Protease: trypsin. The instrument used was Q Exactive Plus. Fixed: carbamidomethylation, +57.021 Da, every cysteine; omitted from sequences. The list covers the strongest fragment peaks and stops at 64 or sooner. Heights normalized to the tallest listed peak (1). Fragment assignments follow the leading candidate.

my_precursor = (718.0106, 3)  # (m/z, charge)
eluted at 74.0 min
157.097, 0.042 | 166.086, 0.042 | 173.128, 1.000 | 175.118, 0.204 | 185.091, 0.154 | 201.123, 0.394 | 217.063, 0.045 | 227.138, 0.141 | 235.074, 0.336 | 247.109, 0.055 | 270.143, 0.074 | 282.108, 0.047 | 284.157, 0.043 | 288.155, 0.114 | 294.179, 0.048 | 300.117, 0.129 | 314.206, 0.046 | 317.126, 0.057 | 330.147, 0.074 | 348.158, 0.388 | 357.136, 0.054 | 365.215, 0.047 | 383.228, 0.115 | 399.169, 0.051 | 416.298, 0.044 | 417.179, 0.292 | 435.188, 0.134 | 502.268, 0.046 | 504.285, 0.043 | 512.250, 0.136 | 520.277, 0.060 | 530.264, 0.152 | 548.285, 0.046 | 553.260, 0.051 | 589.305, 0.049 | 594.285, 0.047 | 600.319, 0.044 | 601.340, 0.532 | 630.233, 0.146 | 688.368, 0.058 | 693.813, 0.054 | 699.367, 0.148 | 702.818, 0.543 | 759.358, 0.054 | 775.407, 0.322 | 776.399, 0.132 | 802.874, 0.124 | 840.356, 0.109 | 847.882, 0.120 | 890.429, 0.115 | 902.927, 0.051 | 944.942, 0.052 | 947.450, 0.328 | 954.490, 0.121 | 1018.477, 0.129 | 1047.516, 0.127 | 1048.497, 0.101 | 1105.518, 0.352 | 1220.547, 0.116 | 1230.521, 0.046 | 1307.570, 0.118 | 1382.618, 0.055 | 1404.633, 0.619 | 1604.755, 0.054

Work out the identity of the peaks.
y1 at 175.12; y5 at 504.29; y6 at 601.34; y7 at 688.37; y8 at 775.41; y9 at 890.43; y10 at 947.45; y11 at 1048.50; y12 at 1105.52; y12++ at 553.26; y13 at 1220.55; y14 at 1307.57; y15 at 1404.63; y15++ at 702.82; y16++ at 759.36; y17 at 1604.76; y17++ at 802.87; y19++ at 902.93; b2 at 201.12; b3 at 348.16; b4 at 435.19; y15-H2O++ at 693.81; b3-CH4SO at 284.16; b3-H2O at 330.15; b4-H2O at 417.18; b5-H2O at 530.26; a2 at 173.13; PS-CO internal at 157.10; PS internal at 185.09; M[Oxidation]S-H2O internal at 217.06; M[Oxidation]S internal at 235.07; VM[Oxidation] internal at 247.11; SLS-H2O internal at 270.14; PSD-H2O internal at 282.11; SLS internal at 288.16; PSD internal at 300.12; LSL internal at 314.21; PSDG internal at 357.14

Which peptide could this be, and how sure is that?
TVM[Oxidation]SLSLPSDGTGDSSPGSGKR
Estimated probability: 0.99
Other possibilities: none in contention

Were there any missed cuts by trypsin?
Uncut after K21; total 1.

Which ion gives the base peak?
That's a2 at m/z 173.128, in other words the first 2 residues (TV), charge 1+, minus CO.

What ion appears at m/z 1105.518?
Peak at m/z 1105.518, assigned y12: the last 12 residues (GTGDSSPGSGKR), charge 1+.